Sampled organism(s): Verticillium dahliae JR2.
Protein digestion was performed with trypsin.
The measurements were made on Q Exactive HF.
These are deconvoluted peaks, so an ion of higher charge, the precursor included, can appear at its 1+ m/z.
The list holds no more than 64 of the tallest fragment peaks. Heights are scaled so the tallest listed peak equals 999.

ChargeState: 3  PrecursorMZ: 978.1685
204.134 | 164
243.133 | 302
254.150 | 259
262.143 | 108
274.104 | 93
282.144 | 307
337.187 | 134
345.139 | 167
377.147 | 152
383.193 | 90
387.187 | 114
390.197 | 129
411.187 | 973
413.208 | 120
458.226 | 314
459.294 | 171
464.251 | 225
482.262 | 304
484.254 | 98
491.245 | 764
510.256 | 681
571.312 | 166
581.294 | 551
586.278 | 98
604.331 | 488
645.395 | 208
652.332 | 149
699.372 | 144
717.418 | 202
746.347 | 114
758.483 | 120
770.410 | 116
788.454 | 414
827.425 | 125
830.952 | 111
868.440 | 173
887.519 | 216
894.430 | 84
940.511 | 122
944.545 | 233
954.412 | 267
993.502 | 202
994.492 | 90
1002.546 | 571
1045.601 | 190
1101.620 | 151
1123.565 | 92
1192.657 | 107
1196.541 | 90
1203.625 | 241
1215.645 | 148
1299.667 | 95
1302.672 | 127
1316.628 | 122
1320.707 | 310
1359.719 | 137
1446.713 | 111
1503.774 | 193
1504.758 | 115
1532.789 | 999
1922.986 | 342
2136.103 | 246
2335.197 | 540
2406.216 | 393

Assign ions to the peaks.
262.14 is y2+ | 390.20 is y3+ | 491.25 is y4+ | 604.33 is y5+ | 717.42 is y6+ | 788.45 is y7+ | 887.52 is y8+ | 1002.55 is y9+ | 1101.62 is y10+ | 1215.65 is y11+ | 1302.67 is y12+ | 1359.72 is y13+ | 1503.77 is y15+ | 387.19 is b4+ | 458.23 is b5+ | 571.31 is b6+ | 699.37 is b7+ | 770.41 is b8+ | 827.43 is b9+ | 940.51 is b10+ | 1316.63 is b13+ | 254.15 is b3-H2O+ | 274.10 is internal ASD | 345.14 is internal TQD | 377.15 is internal FND

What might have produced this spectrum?
LASDAIQAGIFNDLGSGSNVDVAIITQDK
Certainty: confident
Could also be: n/a